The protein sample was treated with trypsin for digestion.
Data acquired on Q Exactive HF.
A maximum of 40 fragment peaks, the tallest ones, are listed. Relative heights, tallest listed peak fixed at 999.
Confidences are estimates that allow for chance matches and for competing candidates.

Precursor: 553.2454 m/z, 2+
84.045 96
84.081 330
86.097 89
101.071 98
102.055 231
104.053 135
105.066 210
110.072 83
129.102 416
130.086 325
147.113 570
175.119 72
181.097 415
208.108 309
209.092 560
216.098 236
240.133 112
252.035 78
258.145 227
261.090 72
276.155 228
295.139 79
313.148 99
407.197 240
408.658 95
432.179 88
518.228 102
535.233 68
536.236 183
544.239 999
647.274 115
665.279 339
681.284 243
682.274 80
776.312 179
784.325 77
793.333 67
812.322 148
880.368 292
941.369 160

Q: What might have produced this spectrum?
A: QPSQEEMEK 0.99

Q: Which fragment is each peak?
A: 147.113 -> y1 | 276.155 -> y2 | 407.197 -> y3 | 536.236 -> y4 | 665.279 -> y5 | 793.333 -> y6 | 880.368 -> y7 | 313.148 -> b3 | 129.102 -> y1-H2O | 130.086 -> y1-NH3 | 258.145 -> y2-H2O | 518.228 -> y4-H2O | 647.274 -> y5-H2O | 776.312 -> y6-NH3 | 432.179 -> y7-NH3++ | 208.108 -> b2-H2O | 209.092 -> b2-NH3 | 295.139 -> b3-H2O | 681.284 -> b6-H2O | 682.274 -> b6-NH3 | 812.322 -> b7-H2O | 941.369 -> b8-H2O | 101.071 -> a1 | 544.239 -> precursor-H2O++ | 216.098 -> internal SQ | 261.090 -> internal EM | 84.045 -> imm(E-H2O) | 84.081 -> imm(K-NH3) | 102.055 -> imm(E) | 104.053 -> imm(M)

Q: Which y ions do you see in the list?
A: y1, y2, y3, y4, y5, y6 and y7.